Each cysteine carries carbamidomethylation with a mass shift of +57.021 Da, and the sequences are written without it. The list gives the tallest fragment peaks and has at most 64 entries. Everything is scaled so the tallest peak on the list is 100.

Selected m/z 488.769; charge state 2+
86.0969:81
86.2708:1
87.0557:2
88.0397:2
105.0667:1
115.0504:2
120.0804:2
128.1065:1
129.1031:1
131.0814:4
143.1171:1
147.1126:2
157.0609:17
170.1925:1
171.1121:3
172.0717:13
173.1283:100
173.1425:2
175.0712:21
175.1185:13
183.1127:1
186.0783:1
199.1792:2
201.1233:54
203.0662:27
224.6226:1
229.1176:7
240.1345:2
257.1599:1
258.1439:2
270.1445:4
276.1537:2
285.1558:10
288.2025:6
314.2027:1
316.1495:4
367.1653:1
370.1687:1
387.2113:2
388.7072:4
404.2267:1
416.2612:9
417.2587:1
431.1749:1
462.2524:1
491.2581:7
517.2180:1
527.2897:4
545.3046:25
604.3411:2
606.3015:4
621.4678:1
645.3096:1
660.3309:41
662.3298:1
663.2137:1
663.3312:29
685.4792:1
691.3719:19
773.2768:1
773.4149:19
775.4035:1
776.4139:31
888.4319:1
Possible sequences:
1) SILGGSSVEK	98%
Calculated monoisotopic mass: 975.5237 Da; Matched intensity: 60%; Source protein: Fatty acid synthase (PSYICH_LOCUS15116, A0A9P0DBQ1); Protein's organism: Psylliodes chrysocephalus; Residues whose order the peaks leave open: S1-I2, G5-S6, S7-V8
Fragment assignments: a2 (173.1283); L/I immonium (86.0969); b2 (201.1233); y8 (776.4139); y7 (663.3312); internal SS (175.0712); internal SS-H2O (157.0609); internal VE (229.1176); y6 (606.3015); y8++ (388.7072); internal LG (171.1121); y1 (147.1126); y2 (276.1537); internal GG (115.0504); internal GG-CO (87.0557); y2-H2O (258.1439); y4 (462.2524); y1-H2O (129.1031); b3 (314.2027); b2-H2O (183.1127); y7-H2O (645.3096); internal LG-CO (143.1171)
Probable second peptide in the scan: SDLDEQLR (2+, m/z 488.24): y1 (175.1185); b2 (203.0662); y2 (288.2025); b3 (316.1495); y3 (416.2612); b4 (431.1749); y4 (545.3046); y5 (660.3309); y6 (773.4149); y7 (888.4319)

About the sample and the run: The origin of the sample is Psylliodes chrysocephalus. The study asks whether the microRNA pathway regulates obligatory summer dormancy (aestivation) in the cabbage stem flea beetle. Female adults fed dsRNA against Dicer-1 and Drosha, or control dsRNA against GFP, were sampled before aestivation (5 days) and during aestivation (15 days), with controls also at 30 days. Whole-body proteomes were compared by label-free quantification. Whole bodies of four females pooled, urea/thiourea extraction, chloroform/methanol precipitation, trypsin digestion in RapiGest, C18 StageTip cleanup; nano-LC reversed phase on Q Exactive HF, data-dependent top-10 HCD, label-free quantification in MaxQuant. Recorded for this sample: material: whole body, adult females (pool of 4). Digestion of the proteins employed trypsin. Which fragmentation method? HCD.